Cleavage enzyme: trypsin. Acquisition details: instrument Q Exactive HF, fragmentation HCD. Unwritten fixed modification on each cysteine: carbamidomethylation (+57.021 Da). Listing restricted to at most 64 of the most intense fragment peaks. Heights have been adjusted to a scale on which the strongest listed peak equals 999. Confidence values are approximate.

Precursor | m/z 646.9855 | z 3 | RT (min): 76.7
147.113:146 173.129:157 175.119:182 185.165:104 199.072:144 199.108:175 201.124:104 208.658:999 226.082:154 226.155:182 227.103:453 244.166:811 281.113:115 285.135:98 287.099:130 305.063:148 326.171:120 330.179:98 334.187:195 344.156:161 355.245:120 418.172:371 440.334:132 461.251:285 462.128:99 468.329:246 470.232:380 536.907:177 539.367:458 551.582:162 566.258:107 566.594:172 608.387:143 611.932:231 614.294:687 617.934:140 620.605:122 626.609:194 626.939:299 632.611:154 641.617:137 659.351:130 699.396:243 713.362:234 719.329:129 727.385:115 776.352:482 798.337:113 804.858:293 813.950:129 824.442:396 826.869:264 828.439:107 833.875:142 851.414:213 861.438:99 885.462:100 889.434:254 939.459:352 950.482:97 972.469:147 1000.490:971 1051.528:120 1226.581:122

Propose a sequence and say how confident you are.
RVVIACEGDPEVPVHFD
Est. probability: 0.99

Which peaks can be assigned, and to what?
226.155 b4-17^2
281.113 y2
326.171 int. PEV
334.187 int. PVH
355.245 b3
418.172 y3
440.334 a4
462.128 int. CEGD
468.329 b4
470.232 y8^2
539.367 b5
614.294 y5
659.351 int. PEVPVH
699.396 b6
713.362 y6
828.439 b7
885.462 b8
939.459 y8
1000.490 b9
1226.581 b11

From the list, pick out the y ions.
y2, y3, y5, y6 and y8.

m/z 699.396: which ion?
m/z 699.396 corresponds to b6, i.e. the first 6 residues (RVVIAC), charge 1+.

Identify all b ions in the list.
b3, b4, b5, b6, b7, b8, b9 and b11.

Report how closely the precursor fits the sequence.
Theoretical m/z = 646.9841, thus error = +2.1 ppm.